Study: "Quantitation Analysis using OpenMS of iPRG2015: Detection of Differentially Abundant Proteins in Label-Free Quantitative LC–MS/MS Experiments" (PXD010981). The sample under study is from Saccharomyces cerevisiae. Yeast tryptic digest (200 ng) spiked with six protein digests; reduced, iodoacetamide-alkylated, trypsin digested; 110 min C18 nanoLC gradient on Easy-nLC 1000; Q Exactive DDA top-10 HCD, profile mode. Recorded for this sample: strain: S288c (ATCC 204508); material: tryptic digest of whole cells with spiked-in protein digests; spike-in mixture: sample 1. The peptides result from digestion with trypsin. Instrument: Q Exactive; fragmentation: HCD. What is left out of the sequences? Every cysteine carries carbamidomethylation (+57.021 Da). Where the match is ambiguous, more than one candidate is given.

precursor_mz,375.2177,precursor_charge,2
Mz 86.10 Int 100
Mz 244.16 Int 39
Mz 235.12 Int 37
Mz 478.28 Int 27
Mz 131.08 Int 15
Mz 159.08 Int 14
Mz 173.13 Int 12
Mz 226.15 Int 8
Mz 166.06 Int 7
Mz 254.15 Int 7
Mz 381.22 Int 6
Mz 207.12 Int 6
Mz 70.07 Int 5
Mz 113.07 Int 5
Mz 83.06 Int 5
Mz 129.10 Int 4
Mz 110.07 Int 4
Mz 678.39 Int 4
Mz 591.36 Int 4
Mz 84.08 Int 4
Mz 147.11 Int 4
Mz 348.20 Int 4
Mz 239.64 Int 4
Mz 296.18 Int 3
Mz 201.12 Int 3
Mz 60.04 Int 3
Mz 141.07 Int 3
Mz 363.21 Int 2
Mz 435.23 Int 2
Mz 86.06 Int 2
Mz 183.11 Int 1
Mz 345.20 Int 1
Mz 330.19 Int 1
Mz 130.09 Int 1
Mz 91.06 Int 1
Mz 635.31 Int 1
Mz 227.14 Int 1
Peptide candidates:
  ASLPHPK | 99%
PTMs: none
Cleavages seen: 6 of 6
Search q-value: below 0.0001
From protein: Large ribosomal subunit protein eL32 (RPL32, P38061)
Position in protein: 2-8
Organism: Saccharomyces cerevisiae
Neutral mass: 748.421 Da
Residues the ladder does not order: none
Peak annotations: 86.10 L/I immonium; 244.16 y2; 235.12 internal PH; 478.28 y4; 131.08 a2; 159.08 b2; 173.13 internal SL-CO; 226.15 y2-H2O; 254.15 b3-H2O; 381.22 y3; 207.12 internal PH-CO; 70.07 P immonium; 129.10 y1-H2O; 110.07 H immonium; 678.39 y6; 591.36 y5; 84.08 K-NH3 immonium; 147.11 y1; 348.20 internal LPH; 239.64 y4²⁺; 296.18 y5²⁺; 201.12 internal SL; 60.04 S immonium; 141.07 b2-H2O; 363.21 y3-H2O; 435.23 internal SLPH; 183.11 internal SL-H2O; 130.09 y1-NH3; 227.14 y2-NH3